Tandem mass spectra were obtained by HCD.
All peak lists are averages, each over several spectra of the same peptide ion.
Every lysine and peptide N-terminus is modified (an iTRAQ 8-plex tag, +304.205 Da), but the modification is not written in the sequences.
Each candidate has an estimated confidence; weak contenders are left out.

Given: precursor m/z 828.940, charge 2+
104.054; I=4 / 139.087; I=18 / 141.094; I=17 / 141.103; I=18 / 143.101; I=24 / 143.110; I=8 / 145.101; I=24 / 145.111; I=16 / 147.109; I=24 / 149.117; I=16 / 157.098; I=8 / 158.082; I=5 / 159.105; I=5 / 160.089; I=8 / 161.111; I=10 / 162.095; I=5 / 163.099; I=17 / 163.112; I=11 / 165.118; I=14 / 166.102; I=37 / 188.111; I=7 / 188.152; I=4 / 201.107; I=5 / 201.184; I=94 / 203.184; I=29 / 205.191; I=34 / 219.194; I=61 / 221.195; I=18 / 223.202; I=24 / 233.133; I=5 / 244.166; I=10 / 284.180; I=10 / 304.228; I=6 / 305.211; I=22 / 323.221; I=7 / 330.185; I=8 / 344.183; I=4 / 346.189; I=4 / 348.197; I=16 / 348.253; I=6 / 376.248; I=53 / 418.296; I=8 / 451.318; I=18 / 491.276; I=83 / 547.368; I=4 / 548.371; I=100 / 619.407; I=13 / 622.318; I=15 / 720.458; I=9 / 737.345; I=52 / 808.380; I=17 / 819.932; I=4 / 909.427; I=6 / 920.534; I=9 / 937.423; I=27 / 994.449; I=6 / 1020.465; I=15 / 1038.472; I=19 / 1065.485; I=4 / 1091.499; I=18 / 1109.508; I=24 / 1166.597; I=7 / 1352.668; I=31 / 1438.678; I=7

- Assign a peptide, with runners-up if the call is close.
  1. ADMDAETAPK (0.99)

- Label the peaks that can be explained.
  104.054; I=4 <imm(M)> / 139.087; I=18 <unknown> / 141.094; I=17 <unknown> / 141.103; I=18 <unknown> / 143.101; I=24 <unknown> / 143.110; I=8 <unknown> / 145.101; I=24 <unknown> / 145.111; I=16 <unknown> / 147.109; I=24 <unknown> / 149.117; I=16 <unknown> / 157.098; I=8 <unknown> / 158.082; I=5 <unknown> / 159.105; I=5 <unknown> / 160.089; I=8 <unknown> / 161.111; I=10 <unknown> / 162.095; I=5 <unknown> / 163.099; I=17 <unknown> / 163.112; I=11 <unknown> / 165.118; I=14 <unknown> / 166.102; I=37 <unknown> / 188.111; I=7 <unknown> / 188.152; I=4 <unknown> / 201.107; I=5 <unknown> / 201.184; I=94 <unknown> / 203.184; I=29 <unknown> / 205.191; I=34 <unknown> / 219.194; I=61 <unknown> / 221.195; I=18 <unknown> / 223.202; I=24 <unknown> / 233.133; I=5 <unknown> / 244.166; I=10 <unknown> / 284.180; I=10 <unknown> / 304.228; I=6 <unknown> / 305.211; I=22 <whole tag> / 323.221; I=7 <unknown> / 330.185; I=8 <unknown> / 344.183; I=4 <unknown> / 346.189; I=4 <unknown> / 348.197; I=16 <unknown> / 348.253; I=6 <a(1)+> / 376.248; I=53 <b(1)+> / 418.296; I=8 <unknown> / 451.318; I=18 <y(1)+> / 491.276; I=83 <b(2)+> / 547.368; I=4 <unknown> / 548.371; I=100 <y(2)+> / 619.407; I=13 <y(3)+> / 622.318; I=15 <b(3)+> / 720.458; I=9 <y(4)+> / 737.345; I=52 <b(4)+> / 808.380; I=17 <b(5)+> / 819.932; I=4 <precursor-H2O++> / 909.427; I=6 <a(6)+> / 920.534; I=9 <y(6)+> / 937.423; I=27 <b(6)+> / 994.449; I=6 <unknown> / 1020.465; I=15 <b(7)-H2O+> / 1038.472; I=19 <b(7)+> / 1065.485; I=4 <unknown> / 1091.499; I=18 <b(8)-H2O+> / 1109.508; I=24 <b(8)+> / 1166.597; I=7 <y(8)+> / 1352.668; I=31 <unknown> / 1438.678; I=7 <unknown>

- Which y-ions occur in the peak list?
  y1, y2, y3, y4, y6 and y8.

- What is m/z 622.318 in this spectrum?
  m/z 622.318 corresponds to b(3)+, i.e. the first 3 residues (ADM), charge 1+.

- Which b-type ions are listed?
  b1, b2, b3, b4, b5, b6, b7 and b8.

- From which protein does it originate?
  Probable transcriptional regulatory protein YebC (yebC, P0A8A0), residues 206 to 215.